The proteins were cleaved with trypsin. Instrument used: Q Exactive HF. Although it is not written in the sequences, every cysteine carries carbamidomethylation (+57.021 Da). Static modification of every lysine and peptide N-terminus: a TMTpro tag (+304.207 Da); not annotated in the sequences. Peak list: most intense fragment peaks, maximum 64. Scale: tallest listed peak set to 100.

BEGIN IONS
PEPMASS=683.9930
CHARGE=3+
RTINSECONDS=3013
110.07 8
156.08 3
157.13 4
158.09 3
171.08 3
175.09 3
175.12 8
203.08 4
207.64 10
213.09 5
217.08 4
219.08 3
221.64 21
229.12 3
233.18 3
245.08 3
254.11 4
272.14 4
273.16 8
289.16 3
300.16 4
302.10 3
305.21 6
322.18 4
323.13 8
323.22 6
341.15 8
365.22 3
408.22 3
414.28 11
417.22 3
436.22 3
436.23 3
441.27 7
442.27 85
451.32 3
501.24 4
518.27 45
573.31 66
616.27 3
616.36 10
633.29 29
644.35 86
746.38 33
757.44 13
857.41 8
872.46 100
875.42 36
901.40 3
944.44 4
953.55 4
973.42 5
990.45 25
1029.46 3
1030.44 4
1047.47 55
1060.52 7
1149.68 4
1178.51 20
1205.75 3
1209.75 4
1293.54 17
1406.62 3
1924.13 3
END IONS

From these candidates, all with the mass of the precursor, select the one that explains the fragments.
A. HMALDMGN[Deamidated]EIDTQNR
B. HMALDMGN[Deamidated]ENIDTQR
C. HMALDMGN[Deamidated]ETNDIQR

Candidate A, HMALDMGN[Deamidated]EIDTQNR. Matched b and y ions: 19 for A, 15 for B and 15 for C.

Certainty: confident
Annotation:
872.46: b5
644.35: b3
442.27: b1
573.31: b2
1047.47: y9
518.27: y4
875.42: y7
746.38: y6
633.29: y5
990.45: y8
221.64: b1(2+)
1178.51: y10
1293.54: y11
757.44: b4
414.28: a1
616.36: a3
110.07: immonium H
175.12: y1
857.41: y7-H2O
1060.52: b7
305.21: intact tag
973.42: y8-NH3
203.08: int MA
1030.44: y9-NH3
501.24: y4-NH3
300.16: int ALD
272.14: y2-NH3
217.08: int DT
417.22: y3
1406.62: y12
1029.46: y9-H2O
229.12: int LD
289.16: y2
302.10: int GN[Deamidated]E
616.27: y5-NH3
245.08: int N[Deamidated]E
175.09: int MA-CO
158.09: y1-NH3